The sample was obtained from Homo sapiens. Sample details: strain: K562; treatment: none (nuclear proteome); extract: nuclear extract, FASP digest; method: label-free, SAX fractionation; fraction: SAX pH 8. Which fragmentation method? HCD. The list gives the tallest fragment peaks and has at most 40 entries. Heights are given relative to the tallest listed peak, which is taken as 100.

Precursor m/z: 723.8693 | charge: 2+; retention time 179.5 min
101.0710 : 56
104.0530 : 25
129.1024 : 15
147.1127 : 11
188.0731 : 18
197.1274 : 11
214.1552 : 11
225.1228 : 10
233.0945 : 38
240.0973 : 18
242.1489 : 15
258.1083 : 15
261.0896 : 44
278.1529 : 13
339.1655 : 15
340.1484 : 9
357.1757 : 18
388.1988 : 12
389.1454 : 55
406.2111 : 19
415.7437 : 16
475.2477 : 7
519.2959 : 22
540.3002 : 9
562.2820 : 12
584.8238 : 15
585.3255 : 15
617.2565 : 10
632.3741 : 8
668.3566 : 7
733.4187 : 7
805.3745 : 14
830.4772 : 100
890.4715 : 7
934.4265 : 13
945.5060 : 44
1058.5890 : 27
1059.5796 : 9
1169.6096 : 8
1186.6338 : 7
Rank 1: MEQLDPTLLQMK (prob. 0.99)
Molecular formula: C62H107N15O20S2 | Mass error: -1.2 ppm | Share of listed intensity explained: 81% | Cleavages seen: 10 of 11 | Protein's organism: Homo sapiens | Residues whose order the peaks leave open: M1-E2
Peak annotations:
- 147.1127: y1
- 278.1529: y2
- 406.2111: y3
- 519.2959: y4
- 632.3741: y5
- 733.4187: y6
- 830.4772: y7
- 415.7437: y7^2+
- 945.5060: y8
- 1058.5890: y9
- 1186.6338: y10
- 261.0896: b2
- 389.1454: b3
- 617.2565: b5
- 129.1024: y1-18
- 388.1988: y3-18
- 584.8238: y10-18^2+
- 233.0945: a2
- 214.1552: int(QL-28)
- 240.0973: int(EQ-18)
- 242.1489: int(QL)
- 258.1083: int(EQ)
- 357.1757: int(QLD)
- 101.0710: imm. Q
- 104.0530: imm. M
- 585.3255: y10-18^2+ isotope